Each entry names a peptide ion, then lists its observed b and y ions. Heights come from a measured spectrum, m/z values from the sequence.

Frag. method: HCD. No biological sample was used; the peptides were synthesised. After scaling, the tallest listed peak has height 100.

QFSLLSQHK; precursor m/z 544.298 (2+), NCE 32
147.113  19 y1
276.134  18 b2
284.172  51 y2
306.677  4 y5²⁺
363.166  10 b3
363.219  6 y6²⁺
406.735  10 y7²⁺
412.230  7 y3
471.246  10 b8²⁺
480.269  7 y8²⁺
499.262  97 y4
612.346  91 y5
725.430  30 y6
812.462  100 y7
941.484  7 b8
959.531  13 y8

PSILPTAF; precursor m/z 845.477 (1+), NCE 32
166.086  9 y1
185.092  27 b2
237.123  8 y2
298.176  100 b3
338.171  8 y3
411.260  30 b4
435.224  98 y4
508.313  10 b5
548.308  16 y5
609.361  4 b6

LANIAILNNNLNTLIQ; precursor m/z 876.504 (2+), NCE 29
147.076  100 y1
185.128  7 b2
260.160  85 y2
299.171  47 b3
412.255  30 b4
483.293  56 b5
596.377  56 b6
709.461  16 b7
823.504  7 b8
1051.589  11 b10
1164.674  14 b11
1278.716  7 b12
1379.764  17 b13

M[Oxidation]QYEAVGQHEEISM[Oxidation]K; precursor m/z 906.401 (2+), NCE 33
147.113  9 y1
276.101  100 b2
294.148  17 y2
381.180  42 y3
439.165  68 b3
494.264  14 y4
509.237  6 y8²⁺
568.207  28 b4
587.282  3 y10²⁺
622.801  7 y11²⁺
623.307  14 y5
639.244  21 b5
659.772  5 b11²⁺
687.322  5 y12²⁺
738.313  6 b6
752.349  17 y6
768.854  10 y13²⁺
889.408  19 y7
1017.467  6 y8
1060.452  3 b9
1074.488  64 y9
1173.557  20 y10
1189.494  5 b10
1244.594  32 y11
1318.537  8 b11
1373.637  16 y12
1431.621  8 b12
1536.700  15 y13

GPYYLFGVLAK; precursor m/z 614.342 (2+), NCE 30
147.113  11 y1
155.081  100 b2
218.150  22 y2
318.145  83 b3
331.234  31 y3
430.302  7 y4
481.208  12 b4
487.324  38 y5
585.832  13 y10²⁺
594.292  9 b5
634.392  94 y6
747.476  94 y7
910.540  89 y8
1073.603  44 y9

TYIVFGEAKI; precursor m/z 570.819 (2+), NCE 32
132.102  6 y1
260.197  20 y2
265.118  100 b2
331.234  17 y3
378.202  28 b3
460.277  4 y4
477.271  5 b4
517.298  23 y5
664.366  55 y6
763.435  53 y7
876.519  58 y8
1039.582  3 y9